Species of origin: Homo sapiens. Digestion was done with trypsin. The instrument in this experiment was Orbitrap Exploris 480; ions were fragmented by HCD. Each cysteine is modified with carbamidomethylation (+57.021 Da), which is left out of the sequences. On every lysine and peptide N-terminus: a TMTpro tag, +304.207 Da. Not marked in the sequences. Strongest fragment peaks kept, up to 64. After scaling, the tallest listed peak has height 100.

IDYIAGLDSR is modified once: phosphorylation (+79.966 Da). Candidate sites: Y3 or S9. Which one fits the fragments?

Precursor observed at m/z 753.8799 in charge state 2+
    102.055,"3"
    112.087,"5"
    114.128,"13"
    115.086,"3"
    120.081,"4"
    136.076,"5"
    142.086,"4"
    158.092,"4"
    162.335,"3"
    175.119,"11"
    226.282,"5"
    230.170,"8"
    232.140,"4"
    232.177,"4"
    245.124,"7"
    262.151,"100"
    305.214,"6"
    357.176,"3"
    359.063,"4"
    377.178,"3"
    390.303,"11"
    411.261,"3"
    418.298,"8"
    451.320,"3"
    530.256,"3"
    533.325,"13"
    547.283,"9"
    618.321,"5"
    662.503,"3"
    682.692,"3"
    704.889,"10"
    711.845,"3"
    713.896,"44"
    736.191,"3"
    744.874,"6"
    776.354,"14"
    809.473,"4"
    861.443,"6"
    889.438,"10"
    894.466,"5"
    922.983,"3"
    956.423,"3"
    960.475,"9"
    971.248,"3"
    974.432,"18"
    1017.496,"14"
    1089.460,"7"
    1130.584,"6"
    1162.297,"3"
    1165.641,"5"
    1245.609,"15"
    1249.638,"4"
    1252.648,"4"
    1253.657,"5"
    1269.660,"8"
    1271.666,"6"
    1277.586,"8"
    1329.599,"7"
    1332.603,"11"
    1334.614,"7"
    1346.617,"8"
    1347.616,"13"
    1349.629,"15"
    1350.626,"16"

The peptide is IDY[+79.9663]IAGLDSR, with the modification on Y3. Y3 fits y2 at 262.151, b3 at 776.354 and b8 at 1245.609; the alternative, S9, fails to.

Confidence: firm, 99%
Identified fragments: 175.119 -> y1; 262.151 -> y2; 377.178 -> y3; 547.283 -> y5; 618.321 -> y6; 974.432 -> y8; 1089.460 -> y9; 418.298 -> b1; 533.325 -> b2; 776.354 -> b3; 889.438 -> b4; 960.475 -> b5; 1017.496 -> b6; 1130.584 -> b7; 1245.609 -> b8; 158.092 -> y1-NH3; 245.124 -> y2-NH3; 530.256 -> y5-NH3; 956.423 -> y8-H2O; 390.303 -> a1; 861.443 -> a4; 704.889 -> prec-H3PO4 2+; 744.874 -> prec-H2O 2+; 357.176 -> AGLD internal; 359.063 -> DY[+79.9663] internal; 112.087 -> imm(R-NH3); 136.076 -> imm(Y); 305.214 -> tag ion